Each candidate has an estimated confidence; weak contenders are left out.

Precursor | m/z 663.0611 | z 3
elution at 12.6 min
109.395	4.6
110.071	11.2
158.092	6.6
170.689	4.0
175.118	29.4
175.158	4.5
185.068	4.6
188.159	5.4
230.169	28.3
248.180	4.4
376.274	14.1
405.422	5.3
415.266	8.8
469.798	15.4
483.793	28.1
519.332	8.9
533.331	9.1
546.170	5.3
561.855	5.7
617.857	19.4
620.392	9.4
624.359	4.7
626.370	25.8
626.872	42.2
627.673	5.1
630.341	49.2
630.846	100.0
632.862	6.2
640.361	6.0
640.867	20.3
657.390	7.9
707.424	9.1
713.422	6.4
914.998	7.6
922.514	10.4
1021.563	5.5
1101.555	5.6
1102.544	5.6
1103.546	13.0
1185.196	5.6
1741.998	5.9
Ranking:
1) [TMT6plex]-K[TMT6plex]GGQHVTNSPFK[TMT6plex] 0.99
Bond coverage: 6 of 11
Taxon: Gallus gallus
Measured neutral mass: 1986.161 Da
Fragment ions:
mz,ion
110.071,Imm-H
230.169,cleaved tag
376.274,y1
415.266,b4^2
483.793,b5^2
533.331,b6^2
620.392,y3
640.867,b8^2
657.390,p-17^3
707.424,y4
922.514,y6

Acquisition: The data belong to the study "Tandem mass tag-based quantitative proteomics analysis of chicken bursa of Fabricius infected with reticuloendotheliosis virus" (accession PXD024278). In terms of species, the sample is from Gallus gallus. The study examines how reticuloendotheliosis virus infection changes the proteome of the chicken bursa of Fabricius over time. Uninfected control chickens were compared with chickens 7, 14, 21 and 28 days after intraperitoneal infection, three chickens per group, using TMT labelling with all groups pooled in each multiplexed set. Experimental condition: strain: specific-pathogen-free chicken; material: bursa of Fabricius; fraction: 5. Proteins were digested with trypsin. Fragmentation was carried out by HCD, with Q Exactive Plus as the instrument.